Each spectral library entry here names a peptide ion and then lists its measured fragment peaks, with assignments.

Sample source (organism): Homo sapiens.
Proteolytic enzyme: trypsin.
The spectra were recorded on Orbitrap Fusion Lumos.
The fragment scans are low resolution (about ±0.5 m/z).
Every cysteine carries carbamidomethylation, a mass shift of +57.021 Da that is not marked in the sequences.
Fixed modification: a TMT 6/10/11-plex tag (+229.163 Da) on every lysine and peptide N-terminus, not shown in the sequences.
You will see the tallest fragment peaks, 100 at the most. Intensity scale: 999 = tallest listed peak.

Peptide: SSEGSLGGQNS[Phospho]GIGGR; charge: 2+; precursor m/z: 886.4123
m_z:272.3; ab:11
m_z:289.1; ab:36
m_z:317.4; ab:29; ion:b1
m_z:334.3; ab:32
m_z:335.1; ab:21
m_z:376.4; ab:30; ion:a2
m_z:402.4; ab:20; ion:y4
m_z:404.4; ab:56; ion:b2
m_z:432.2; ab:24
m_z:442.4; ab:20; ion:y5-17
m_z:459.3; ab:223; ion:y5
m_z:504.4; ab:19
m_z:505.3; ab:37; ion:a3
m_z:511.3; ab:14
m_z:522.0; ab:26
m_z:528.5; ab:66; ion:y6-98
m_z:533.3; ab:177; ion:b3
m_z:590.5; ab:63; ion:b4
m_z:595.4; ab:20
m_z:596.4; ab:34
m_z:597.3; ab:50
m_z:608.4; ab:31; ion:y6-18
m_z:625.4; ab:24
m_z:642.6; ab:62; ion:y7-98
m_z:649.5; ab:38; ion:a5
m_z:659.5; ab:26; ion:b5-18
m_z:677.4; ab:160; ion:b5
m_z:679.5; ab:26; ion:y15-98^2+
m_z:696.0; ab:38
m_z:696.7; ab:43
m_z:753.5; ab:54
m_z:762.4; ab:61
m_z:772.4; ab:91; ion:b6-18
m_z:788.7; ab:105
m_z:790.5; ab:150; ion:b6
m_z:828.5; ab:999
m_z:846.6; ab:256
m_z:847.8; ab:228
m_z:853.6; ab:290
m_z:854.5; ab:237
m_z:867.3; ab:266
m_z:868.5; ab:666; ion:y8
m_z:877.5; ab:404; ion:p-18^2+
m_z:904.6; ab:89; ion:b8
m_z:925.5; ab:23; ion:y9
m_z:936.0; ab:29
m_z:952.5; ab:22
m_z:973.3; ab:13
m_z:980.5; ab:15
m_z:982.4; ab:40; ion:y10
m_z:997.6; ab:51; ion:y11-98
m_z:999.2; ab:13
m_z:1004.5; ab:13
m_z:1032.5; ab:125; ion:b9
m_z:1046.7; ab:11
m_z:1072.1; ab:13
m_z:1077.8; ab:12
m_z:1084.6; ab:37; ion:y12-98
m_z:1128.5; ab:18
m_z:1141.6; ab:145; ion:y13-98
m_z:1146.7; ab:94; ion:b10
m_z:1159.5; ab:13
m_z:1163.6; ab:17
m_z:1197.7; ab:22
m_z:1198.8; ab:17
m_z:1215.6; ab:189; ion:b11-98
m_z:1239.8; ab:51; ion:y13
m_z:1242.3; ab:14
m_z:1248.1; ab:63
m_z:1252.7; ab:13
m_z:1271.1; ab:23
m_z:1272.6; ab:16; ion:b12-98
m_z:1309.8; ab:18
m_z:1310.5; ab:12
m_z:1339.6; ab:21
m_z:1357.7; ab:63; ion:y15-98
m_z:1371.6; ab:11
m_z:1385.8; ab:21; ion:b13-98
m_z:1426.6; ab:15
m_z:1437.6; ab:11
m_z:1442.7; ab:14; ion:b14-98
m_z:1444.8; ab:31
m_z:1483.6; ab:46; ion:b13
m_z:1499.8; ab:17; ion:b15-98
m_z:1501.4; ab:53
m_z:1515.6; ab:23
m_z:1516.6; ab:45
m_z:1517.5; ab:36
m_z:1518.7; ab:53
m_z:1519.8; ab:41
m_z:1551.9; ab:16
ID confidence: 0.99

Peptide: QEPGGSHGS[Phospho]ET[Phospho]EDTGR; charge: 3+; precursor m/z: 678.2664
m_z:333.2; ab:130; ion:y3
m_z:334.2; ab:11
m_z:430.3; ab:11
m_z:438.7; ab:10
m_z:448.1; ab:85; ion:y4
m_z:452.8; ab:29
m_z:461.8; ab:68; ion:b7^2+
m_z:476.2; ab:12
m_z:487.3; ab:108; ion:b2
m_z:490.3; ab:65; ion:b8^2+
m_z:524.9; ab:64; ion:b9-98^2+
m_z:526.7; ab:21
m_z:559.3; ab:22
m_z:575.8; ab:41; ion:y10-98^2+
m_z:577.3; ab:72; ion:y5
m_z:589.5; ab:84; ion:b10-98^2+
m_z:607.1; ab:292
m_z:613.2; ab:999
m_z:619.2; ab:72; ion:y11-98^2+
m_z:630.9; ab:99
m_z:633.9; ab:120
m_z:660.4; ab:137; ion:y6-98
m_z:668.3; ab:70; ion:y11^2+
m_z:669.3; ab:87
m_z:724.9; ab:45; ion:y14-98^2+
m_z:744.4; ab:71; ion:b12-98^2+
m_z:753.1; ab:67
m_z:785.5; ab:47; ion:b6
m_z:789.4; ab:19
m_z:793.2; ab:32
m_z:801.9; ab:96; ion:b13-98^2+
m_z:802.6; ab:32
m_z:851.0; ab:58; ion:b13^2+
m_z:858.4; ab:12
m_z:915.4; ab:29
m_z:922.5; ab:12; ion:b7
m_z:956.4; ab:24; ion:y8-98
m_z:1013.3; ab:23; ion:y9-98
ID confidence: 0.98